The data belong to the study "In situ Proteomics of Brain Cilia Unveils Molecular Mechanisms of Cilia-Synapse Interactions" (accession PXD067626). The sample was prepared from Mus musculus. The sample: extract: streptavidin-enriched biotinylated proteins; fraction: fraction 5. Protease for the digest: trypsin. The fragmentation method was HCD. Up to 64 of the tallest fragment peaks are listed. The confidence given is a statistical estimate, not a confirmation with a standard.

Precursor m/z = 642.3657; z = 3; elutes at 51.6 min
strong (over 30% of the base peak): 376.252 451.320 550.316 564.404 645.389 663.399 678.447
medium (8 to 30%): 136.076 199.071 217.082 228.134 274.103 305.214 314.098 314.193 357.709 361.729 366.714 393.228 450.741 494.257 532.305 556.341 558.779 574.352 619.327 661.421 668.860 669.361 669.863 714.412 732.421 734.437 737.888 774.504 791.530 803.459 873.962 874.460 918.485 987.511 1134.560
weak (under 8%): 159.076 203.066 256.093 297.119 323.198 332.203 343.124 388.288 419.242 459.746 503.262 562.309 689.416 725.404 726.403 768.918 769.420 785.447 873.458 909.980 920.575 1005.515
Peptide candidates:
  [TMTpro]-APTASADSELNLK[TMTpro]	0.99
Elemental formula: C71[13C]14H143N17[15N]4O28
Calculated mass: 1924.0763 Da
Error: -0.5 ppm
Intensity explained: 56%
Cleavages seen: 11 of 12
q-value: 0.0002
Source protein: EF-hand domain-containing protein D1 (Efhd1, Q9D4J1)
Labelled peaks: 451.320 [y1], 678.447 [y3], 645.389 [b4], 564.404 [y2], 376.252 [b1], 918.485 [b7], 732.421 [b5], 1134.560 [b9], 791.530 [y4], 661.421 [y3-NH3], 574.352 [b3], 803.459 [b6], 714.412 [b5-H2O], 774.504 [y4-NH3], 274.103 [internal SAD], 305.214 [tag ion], 199.071 [internal SE-H2O], 987.511 [b8-H2O], 228.134 [internal LN], 217.082 [internal SE], 556.341 [b3-H2O], 1005.515 [b8], 159.076 [internal AS], 256.093 [internal SAD-H2O], 785.447 [b6-H2O], 203.066 [internal DS], 920.575 [y5]